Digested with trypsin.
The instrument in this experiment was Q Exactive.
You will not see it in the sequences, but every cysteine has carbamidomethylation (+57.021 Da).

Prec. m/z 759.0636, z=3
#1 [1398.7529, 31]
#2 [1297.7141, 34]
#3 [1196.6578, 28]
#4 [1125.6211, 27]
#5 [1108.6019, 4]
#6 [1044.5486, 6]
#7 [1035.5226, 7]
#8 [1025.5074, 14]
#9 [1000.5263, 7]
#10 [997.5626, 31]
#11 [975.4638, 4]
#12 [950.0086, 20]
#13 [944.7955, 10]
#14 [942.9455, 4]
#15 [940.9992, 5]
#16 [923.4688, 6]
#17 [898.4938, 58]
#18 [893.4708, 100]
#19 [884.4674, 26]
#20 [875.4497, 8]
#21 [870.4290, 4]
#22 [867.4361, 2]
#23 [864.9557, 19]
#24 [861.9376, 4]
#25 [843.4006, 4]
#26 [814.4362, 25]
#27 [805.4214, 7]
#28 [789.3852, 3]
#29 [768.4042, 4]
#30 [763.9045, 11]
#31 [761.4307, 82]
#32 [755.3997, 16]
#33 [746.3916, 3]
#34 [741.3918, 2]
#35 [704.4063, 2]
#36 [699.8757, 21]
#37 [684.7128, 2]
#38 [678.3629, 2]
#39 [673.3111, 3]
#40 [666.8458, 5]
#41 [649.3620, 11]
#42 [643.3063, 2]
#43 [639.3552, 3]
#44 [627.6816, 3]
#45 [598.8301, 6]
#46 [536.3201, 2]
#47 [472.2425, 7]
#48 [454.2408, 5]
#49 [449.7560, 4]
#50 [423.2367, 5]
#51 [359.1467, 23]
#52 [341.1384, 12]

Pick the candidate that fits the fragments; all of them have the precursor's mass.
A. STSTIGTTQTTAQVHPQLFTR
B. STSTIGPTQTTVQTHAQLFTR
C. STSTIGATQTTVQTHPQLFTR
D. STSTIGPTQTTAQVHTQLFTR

Option: A; peptide: STSTIGTTQTTAQVHPQLFTR. Counting the matched b and y ions gives 20 for A, 7 for B, 10 for C and 7 for D.

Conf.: almost certain, 99%
What each peak is:
y16^2+	893.4708
y6	761.4307
y7	898.4938
y11	1297.7141
y12	1398.7529
y8	997.5626
y10	1196.6578
y9	1125.6211
y16-H2O^2+	884.4674
y14^2+	814.4362
y12^2+	699.8757
y17^2+	950.0086
y15^2+	864.9557
y13-NH3^2+	755.3997
y11^2+	649.3620
y13^2+	763.9045
y19-NH3^2+	1035.5226
b19^2+	1000.5263
b5-H2O	472.2425
y14-H2O^2+	805.4214
y10^2+	598.8301
y3	423.2367
y17-H2O^2+	940.9992
y7^2+	449.7560
y9-NH3	1108.6019
b17^2+	870.4290
y4	536.3201